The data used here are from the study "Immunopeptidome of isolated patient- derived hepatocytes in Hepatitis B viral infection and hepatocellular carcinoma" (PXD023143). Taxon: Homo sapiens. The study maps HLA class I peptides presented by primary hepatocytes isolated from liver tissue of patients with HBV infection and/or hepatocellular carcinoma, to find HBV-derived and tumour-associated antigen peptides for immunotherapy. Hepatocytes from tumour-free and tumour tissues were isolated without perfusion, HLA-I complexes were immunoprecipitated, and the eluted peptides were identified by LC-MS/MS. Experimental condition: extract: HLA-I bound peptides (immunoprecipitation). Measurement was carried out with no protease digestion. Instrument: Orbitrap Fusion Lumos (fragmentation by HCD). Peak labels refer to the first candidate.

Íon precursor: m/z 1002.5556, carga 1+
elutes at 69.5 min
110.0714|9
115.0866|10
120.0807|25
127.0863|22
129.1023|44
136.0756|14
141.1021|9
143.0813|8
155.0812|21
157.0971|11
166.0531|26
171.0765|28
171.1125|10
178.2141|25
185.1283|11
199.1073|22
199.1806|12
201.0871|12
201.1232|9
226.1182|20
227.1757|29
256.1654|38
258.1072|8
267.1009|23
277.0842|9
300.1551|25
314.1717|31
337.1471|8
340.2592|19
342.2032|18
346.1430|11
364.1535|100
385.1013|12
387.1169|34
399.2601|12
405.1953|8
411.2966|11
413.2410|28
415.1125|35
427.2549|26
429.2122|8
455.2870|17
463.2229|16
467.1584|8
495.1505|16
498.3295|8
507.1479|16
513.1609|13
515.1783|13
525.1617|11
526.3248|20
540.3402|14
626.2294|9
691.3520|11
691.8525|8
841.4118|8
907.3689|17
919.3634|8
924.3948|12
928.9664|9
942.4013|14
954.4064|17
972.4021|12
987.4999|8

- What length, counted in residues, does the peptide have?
  It contains 9 residues.

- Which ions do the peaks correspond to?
  166.0531 y1
267.1009 y2
364.1535 y3
463.2229 y4
227.1757 b2
340.2592 b3
411.2966 b4
540.3402 b5
300.1551 y3-CH4SO
346.1430 y3-H2O
199.1806 a2
314.1717 int(LAE)
413.2410 int(LAEV)
427.2549 int(LLAE)

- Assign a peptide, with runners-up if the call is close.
  ILLAEVPTM(ox) (0.99)

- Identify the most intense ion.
  m/z 364.1535 is y3: the last 3 residues (PTM), charge 1+.